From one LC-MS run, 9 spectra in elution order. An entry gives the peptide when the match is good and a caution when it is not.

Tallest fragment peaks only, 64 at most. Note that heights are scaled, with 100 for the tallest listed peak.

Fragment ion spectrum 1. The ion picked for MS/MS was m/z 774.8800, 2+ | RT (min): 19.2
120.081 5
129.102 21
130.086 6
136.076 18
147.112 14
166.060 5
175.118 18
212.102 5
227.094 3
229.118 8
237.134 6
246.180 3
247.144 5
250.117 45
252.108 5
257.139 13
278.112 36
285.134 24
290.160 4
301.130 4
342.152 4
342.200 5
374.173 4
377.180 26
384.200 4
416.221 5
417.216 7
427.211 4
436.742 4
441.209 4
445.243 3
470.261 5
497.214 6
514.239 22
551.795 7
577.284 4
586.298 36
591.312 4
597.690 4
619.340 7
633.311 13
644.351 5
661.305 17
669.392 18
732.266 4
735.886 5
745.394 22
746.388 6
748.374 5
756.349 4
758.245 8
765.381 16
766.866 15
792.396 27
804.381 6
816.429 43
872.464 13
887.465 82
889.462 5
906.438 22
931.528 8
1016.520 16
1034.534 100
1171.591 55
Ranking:
1. NYVHFAATQVQNR at M+1: fairly confident, 90%
Elemental formula: C68H102N22O20
Theoretical neutral mass: 1546.7641 Da
Share of listed intensity explained: 68%
Neutral mass: 1547.745 Da (M+1 peak)
Annotated peaks: y(1) = 175.118; y(3) = 417.216; y(6) = 745.394; y(7) = 816.429; y(8) = 887.465; y(9) = 1034.534; y(10) = 1171.591; y(10)^2 = 586.298; b(2) = 278.112; b(3) = 377.180; b(4) = 514.239; b(5) = 661.305; y(9)-18 = 1016.520; b(4)-17 = 497.214; a(2) = 250.117; a(5) = 633.311; parent-18^2 = 765.381; int VH = 237.134; int HF-28 = 257.139; int HF = 285.134; int VHF = 384.200; Imm-F = 120.081; Imm-Y = 136.076

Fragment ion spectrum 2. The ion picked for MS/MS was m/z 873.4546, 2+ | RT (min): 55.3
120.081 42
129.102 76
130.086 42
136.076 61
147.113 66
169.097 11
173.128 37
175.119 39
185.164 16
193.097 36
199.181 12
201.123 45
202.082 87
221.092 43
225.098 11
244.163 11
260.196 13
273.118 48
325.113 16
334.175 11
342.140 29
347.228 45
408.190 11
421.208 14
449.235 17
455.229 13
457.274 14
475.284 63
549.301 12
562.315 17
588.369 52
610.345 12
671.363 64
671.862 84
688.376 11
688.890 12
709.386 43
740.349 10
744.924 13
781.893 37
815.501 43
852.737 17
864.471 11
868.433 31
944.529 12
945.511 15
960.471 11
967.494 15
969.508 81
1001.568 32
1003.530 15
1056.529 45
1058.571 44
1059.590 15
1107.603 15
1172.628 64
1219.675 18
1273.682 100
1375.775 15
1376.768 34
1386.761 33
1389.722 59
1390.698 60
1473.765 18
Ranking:
1. SNASLTNNQ[+0.9840]NLIQSLK: fairly confident, 90%
2. SNASLTNN[+0.9840]QNLIQSLK: doubtful, 5%
Localization is not certain.
Elemental formula: C72H124N22O28
Theoretical neutral mass: 1744.8955 Da
Error: -0.5 ppm
Share of listed intensity explained: 41%
Neutral mass: 1744.895 Da
Annotated peaks, taking the likeliest candidate: y(1) = 147.113; y(2) = 260.196; y(3) = 347.228; y(4) = 475.284; y(5) = 588.369; y(7) = 815.501; y(8) = 944.529; y(9) = 1058.571; y(10) = 1172.628; y(11) = 1273.682; y(12) = 1386.761; y(13) = 1473.765; b(2) = 202.082; b(3) = 273.118; y(1)-18 = 129.102; y(1)-17 = 130.086; y(4)-18 = 457.274; b(4)-18 = 342.140; b(5)-18 = 455.229

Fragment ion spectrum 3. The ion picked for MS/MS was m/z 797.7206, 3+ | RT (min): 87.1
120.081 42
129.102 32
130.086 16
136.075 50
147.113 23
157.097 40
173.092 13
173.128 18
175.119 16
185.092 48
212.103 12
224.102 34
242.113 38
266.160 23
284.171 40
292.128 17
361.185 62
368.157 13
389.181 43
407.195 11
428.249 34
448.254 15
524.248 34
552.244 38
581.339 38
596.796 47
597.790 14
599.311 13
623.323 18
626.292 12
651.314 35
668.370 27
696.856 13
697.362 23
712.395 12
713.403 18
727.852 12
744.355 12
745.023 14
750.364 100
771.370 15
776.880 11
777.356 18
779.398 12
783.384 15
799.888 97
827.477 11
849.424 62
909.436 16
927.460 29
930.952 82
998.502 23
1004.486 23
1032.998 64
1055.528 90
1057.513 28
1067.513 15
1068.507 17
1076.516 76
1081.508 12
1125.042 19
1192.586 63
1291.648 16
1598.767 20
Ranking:
1. [+43.0058]-VPSGFYVGSYVHGAMQSPSLHK: confident, 99%
Elemental formula: C108H159N29O31S
Theoretical neutral mass: 2390.1478 Da
Error: -3.3 ppm
Share of listed intensity explained: 74%
Neutral mass: 2390.140 Da
Annotated peaks: y(1) = 147.113; y(2) = 284.171; y(5) = 581.339; y(6) = 668.370; y(8) = 927.460; y(9) = 998.502; y(10) = 1055.528; y(11) = 1192.586; y(11)^2 = 596.796; y(12) = 1291.648; y(14)^2 = 771.370; y(15) = 1598.767; y(15)^2 = 799.888; y(16)^2 = 849.424; y(17)^2 = 930.952; y(18)^2 = 1004.486; y(19)^2 = 1032.998; y(20)^2 = 1076.516; y(21)^2 = 1125.042; y(21)^3 = 750.364; y(1)-18 = 129.102; y(1)-17 = 130.086; y(2)-18 = 266.160; y(7)-17 = 779.398; y(20)-18^2 = 1067.513; int VG = 157.097; int PS = 185.092; int PSG-18 = 224.102; int PSG = 242.113; int SGF = 292.128; int GFY = 368.157; int PSGF = 389.181; int PSGFY = 552.244; int PSGFYV = 651.314; Imm-F = 120.081; Imm-Y = 136.075

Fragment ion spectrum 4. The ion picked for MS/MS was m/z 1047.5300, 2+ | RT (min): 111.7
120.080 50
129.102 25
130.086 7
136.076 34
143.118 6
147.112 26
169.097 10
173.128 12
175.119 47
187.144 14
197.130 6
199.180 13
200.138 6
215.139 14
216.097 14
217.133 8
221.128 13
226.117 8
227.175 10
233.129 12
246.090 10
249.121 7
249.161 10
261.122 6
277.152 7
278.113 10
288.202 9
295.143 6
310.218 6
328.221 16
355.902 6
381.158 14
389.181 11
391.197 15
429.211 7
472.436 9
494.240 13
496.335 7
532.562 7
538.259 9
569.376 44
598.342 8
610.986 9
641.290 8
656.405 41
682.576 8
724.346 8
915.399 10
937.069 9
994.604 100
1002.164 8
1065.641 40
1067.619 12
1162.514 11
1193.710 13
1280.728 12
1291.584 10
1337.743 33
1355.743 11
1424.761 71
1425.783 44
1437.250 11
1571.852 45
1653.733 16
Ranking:
1. MGGYLFSGSQAPQLSPALLR at M+1: fairly confident, 90%
Elemental formula: C94H149N25O27S
Theoretical neutral mass: 2092.0775 Da
Share of listed intensity explained: 51%
Neutral mass: 2093.045 Da (M+1 peak)
Annotated peaks: y(1) = 175.119; y(2) = 288.202; y(5) = 569.376; y(6) = 656.405; y(9) = 994.604; y(10) = 1065.641; y(12) = 1280.728; y(13) = 1337.743; y(15) = 1571.852; b(3) = 246.090; int AP = 169.097; int LL-28 = 199.180; int SQ = 216.097; int PQ = 226.117; int LL = 227.175; int YL-28 = 249.161; int YL = 277.152; int GGY = 278.113; int GGYL = 391.197; Imm-F = 120.080; Imm-Y = 136.076

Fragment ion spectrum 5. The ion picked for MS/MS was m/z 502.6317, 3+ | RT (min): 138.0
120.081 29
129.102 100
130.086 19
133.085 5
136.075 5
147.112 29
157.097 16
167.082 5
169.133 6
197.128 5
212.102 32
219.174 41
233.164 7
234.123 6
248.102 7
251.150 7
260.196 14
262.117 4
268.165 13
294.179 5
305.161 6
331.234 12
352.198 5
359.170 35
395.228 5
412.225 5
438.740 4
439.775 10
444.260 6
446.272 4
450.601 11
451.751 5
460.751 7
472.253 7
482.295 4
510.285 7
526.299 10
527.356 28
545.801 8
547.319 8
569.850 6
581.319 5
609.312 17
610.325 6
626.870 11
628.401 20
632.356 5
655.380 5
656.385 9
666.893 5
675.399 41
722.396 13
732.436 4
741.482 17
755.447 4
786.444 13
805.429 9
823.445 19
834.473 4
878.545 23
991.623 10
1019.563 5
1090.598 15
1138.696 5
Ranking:
1. [+43.0058]-IPNFLHLTPVAIK: confident, 99%
Elemental formula: C72H116N18O17
Theoretical neutral mass: 1504.8766 Da
Error: -2.2 ppm
Share of listed intensity explained: 68%
Neutral mass: 1504.873 Da
Annotated peaks: y(1) = 147.112; y(2) = 260.196; y(3) = 331.234; y(5) = 527.356; y(6) = 628.401; y(7) = 741.482; y(8) = 878.545; y(8)^2 = 439.775; y(9) = 991.623; y(10) = 1138.696; y(10)^2 = 569.850; y(11)^2 = 626.870; y(12)^2 = 675.399; y(12)^3 = 450.601; b(1) = 157.097; y(1)-17 = 130.086; y(12)-17^2 = 666.893; a(1) = 129.102; int PV-28 = 169.133; int PV = 197.128; int PN = 212.102; int NF-28 = 234.123; int LH = 251.150; int NF = 262.117; int PVA = 268.165; int HLT = 352.198; int PNF = 359.170; int PNFL = 472.253; int PNFLH = 609.312; int PNFLHL = 722.396; Imm-F = 120.081

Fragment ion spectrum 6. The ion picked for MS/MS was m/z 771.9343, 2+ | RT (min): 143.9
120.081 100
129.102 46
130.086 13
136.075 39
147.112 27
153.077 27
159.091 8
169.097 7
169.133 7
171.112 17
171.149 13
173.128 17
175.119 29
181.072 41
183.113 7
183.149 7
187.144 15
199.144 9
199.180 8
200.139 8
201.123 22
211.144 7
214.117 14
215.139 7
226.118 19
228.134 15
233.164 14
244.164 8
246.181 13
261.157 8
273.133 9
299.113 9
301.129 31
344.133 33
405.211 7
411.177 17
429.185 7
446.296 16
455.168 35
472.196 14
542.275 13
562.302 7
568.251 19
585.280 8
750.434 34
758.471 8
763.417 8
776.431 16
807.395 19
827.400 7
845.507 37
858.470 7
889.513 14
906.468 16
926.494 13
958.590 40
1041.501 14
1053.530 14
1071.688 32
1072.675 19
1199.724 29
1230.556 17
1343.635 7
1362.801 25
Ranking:
1. [+43.0058]-HYQLLSALQSLVK: confident, 99%
Elemental formula: C70H115N19O20
Theoretical neutral mass: 1541.8566 Da
Error: -1.6 ppm
Share of listed intensity explained: 44%
Neutral mass: 1541.854 Da
Annotated peaks: y(1) = 147.112; y(2) = 246.181; y(4) = 446.296; y(7) = 758.471; y(8) = 845.507; y(9) = 958.590; y(10) = 1071.688; y(11) = 1199.724; y(12) = 1362.801; b(1) = 181.072; b(2) = 344.133; b(3) = 472.196; b(4) = 585.280; y(1)-18 = 129.102; y(1)-17 = 130.086; b(3)-17 = 455.168; b(4)-17 = 568.251; a(1) = 153.077; parent-17^2 = 763.417; int YQL = 405.211; Imm-Y = 136.075

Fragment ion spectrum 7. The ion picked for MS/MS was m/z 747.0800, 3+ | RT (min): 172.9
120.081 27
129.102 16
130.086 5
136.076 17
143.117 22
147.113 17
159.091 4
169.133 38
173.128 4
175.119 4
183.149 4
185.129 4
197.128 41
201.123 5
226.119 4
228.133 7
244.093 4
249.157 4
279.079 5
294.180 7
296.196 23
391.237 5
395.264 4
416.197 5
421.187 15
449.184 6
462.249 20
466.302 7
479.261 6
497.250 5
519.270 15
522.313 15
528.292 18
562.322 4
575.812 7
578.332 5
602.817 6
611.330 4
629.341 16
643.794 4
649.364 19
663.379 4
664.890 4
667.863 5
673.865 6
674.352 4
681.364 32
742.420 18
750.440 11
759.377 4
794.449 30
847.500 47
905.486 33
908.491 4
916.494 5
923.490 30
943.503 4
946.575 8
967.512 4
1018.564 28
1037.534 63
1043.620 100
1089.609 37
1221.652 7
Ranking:
1. RPNQ[+0.9840]ALLENIALYLTHMLK: tentative, 55%
2. RPN[+0.9840]QALLENIALYLTHMLK: tentative, 45%
Localization is not certain.
Neutral mass: 2238.218 Da
Annotated peaks, taking the likeliest candidate: y(1) = 147.113; y(3) = 391.237; y(4) = 528.292; y(5) = 629.341; y(6) = 742.420; y(7) = 905.486; y(8) = 1018.564; y(9) = 1089.609; b(4) = 497.250; b(6) = 681.364; b(7) = 794.449; b(8) = 923.490; b(8)^2 = 462.249; b(9) = 1037.534; b(9)^2 = 519.270; b(10)^2 = 575.812; b(11) = 1221.652; b(11)^2 = 611.330; y(1)-18 = 129.102; y(1)-17 = 130.086; b(11)-17^2 = 602.817; int AL = 185.129; int NI = 228.133; int NQ[+0.9840] = 244.093; Imm-Y = 136.076

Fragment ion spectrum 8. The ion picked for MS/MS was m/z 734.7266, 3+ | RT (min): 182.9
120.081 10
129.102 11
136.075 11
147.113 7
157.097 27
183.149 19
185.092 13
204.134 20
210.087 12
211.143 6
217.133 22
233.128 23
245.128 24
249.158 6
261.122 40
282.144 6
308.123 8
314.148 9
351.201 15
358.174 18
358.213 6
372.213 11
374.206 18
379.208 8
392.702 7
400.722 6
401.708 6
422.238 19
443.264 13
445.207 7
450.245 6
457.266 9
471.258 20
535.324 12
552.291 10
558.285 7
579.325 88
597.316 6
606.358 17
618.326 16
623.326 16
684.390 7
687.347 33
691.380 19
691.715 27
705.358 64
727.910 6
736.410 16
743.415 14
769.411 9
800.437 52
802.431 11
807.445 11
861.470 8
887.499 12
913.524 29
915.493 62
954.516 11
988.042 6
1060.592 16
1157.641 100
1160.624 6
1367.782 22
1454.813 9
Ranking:
1. [+43.0058]-SPPYIFSPIPFLGHAIAFGK: confident, 99%
Elemental formula: C109H156N24O25
Theoretical neutral mass: 2201.1673 Da
Error: -4.3 ppm
Share of listed intensity explained: 78%
Neutral mass: 2201.158 Da
Annotated peaks: y(1) = 147.113; y(2) = 204.134; y(3) = 351.201; y(4) = 422.238; y(5) = 535.324; y(6) = 606.358; y(7) = 743.415; y(7)^2 = 372.213; y(8) = 800.437; y(8)^2 = 400.722; y(9) = 913.524; y(9)^2 = 457.266; y(10) = 1060.592; y(11) = 1157.641; y(11)^2 = 579.325; y(13) = 1367.782; y(13)^2 = 684.390; y(14) = 1454.813; y(14)^2 = 727.910; y(18)^2 = 988.042; y(19)^3 = 691.380; y(1)-18 = 129.102; b(2)-18 = 210.087; int SP-28 = 157.097; int PI-28 = 183.149; int SP = 185.092; int PI = 211.143; int PF-28 = 217.133; int PY-28 = 233.128; int PF = 245.128; int PY = 261.122; int PPY = 358.174; int IPF = 358.213; int PYI = 374.206; int LGHA = 379.208; int PPYI = 471.258; int PFLGH = 552.291; int PPYIF = 618.326; int PFLGHA = 623.326; int PPYIFS = 705.358; Imm-F = 120.081; Imm-Y = 136.075; y(19)^3 iso1 = 691.715

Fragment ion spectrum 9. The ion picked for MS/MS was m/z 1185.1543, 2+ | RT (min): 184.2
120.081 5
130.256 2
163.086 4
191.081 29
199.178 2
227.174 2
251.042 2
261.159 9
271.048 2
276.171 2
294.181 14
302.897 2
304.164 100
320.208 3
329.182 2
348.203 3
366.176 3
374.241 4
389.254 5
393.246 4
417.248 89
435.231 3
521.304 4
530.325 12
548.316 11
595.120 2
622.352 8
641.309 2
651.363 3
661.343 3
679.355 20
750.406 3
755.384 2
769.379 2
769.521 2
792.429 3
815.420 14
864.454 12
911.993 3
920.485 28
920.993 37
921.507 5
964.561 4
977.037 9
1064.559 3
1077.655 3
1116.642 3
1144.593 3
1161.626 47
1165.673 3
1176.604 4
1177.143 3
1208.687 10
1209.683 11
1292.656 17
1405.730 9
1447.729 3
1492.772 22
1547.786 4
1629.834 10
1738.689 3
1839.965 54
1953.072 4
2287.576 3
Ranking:
1. [+43.0058]-FLIIPLHSLMPTVNQTQVFK: confident, 99%
Elemental formula: C111H177N27O28S
Theoretical neutral mass: 2368.2977 Da
Error: -1.5 ppm
Share of listed intensity explained: 89%
Neutral mass: 2368.294 Da
Annotated peaks: y(2) = 294.181; y(3) = 393.246; y(4) = 521.304; y(5) = 622.352; y(6) = 750.406; y(7) = 864.454; y(9) = 1064.559; y(10) = 1161.626; y(11) = 1292.656; y(12) = 1405.730; y(13) = 1492.772; y(14) = 1629.834; y(14)^2 = 815.420; y(16) = 1839.965; y(16)^2 = 920.485; y(17) = 1953.072; y(17)^2 = 977.037; b(1) = 191.081; b(2) = 304.164; b(3) = 417.248; b(4) = 530.325; b(8) = 964.561; b(9) = 1077.655; b(10) = 1208.687; y(10)-17 = 1144.593; y(16)-17^2 = 911.993; a(1) = 163.086; a(2) = 276.171; a(3) = 389.254; int LI-28 = 199.178; int LI = 227.174; int TQV = 329.182; int PLH = 348.203; int PLHS = 435.231; int PLHSL = 548.316; int PLHSLM = 679.355; Imm-F = 120.081; y(16)^2 iso1 = 920.993; b(10) iso1 = 1209.683

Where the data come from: The specimen is from Homo sapiens. Sample conditions: run type: fraction series; strain: HEK293; material: cells; dose: 1 mg peptide; fraction: 06. The proteins underwent trypsin digestion. Which fragmentation method? HCD.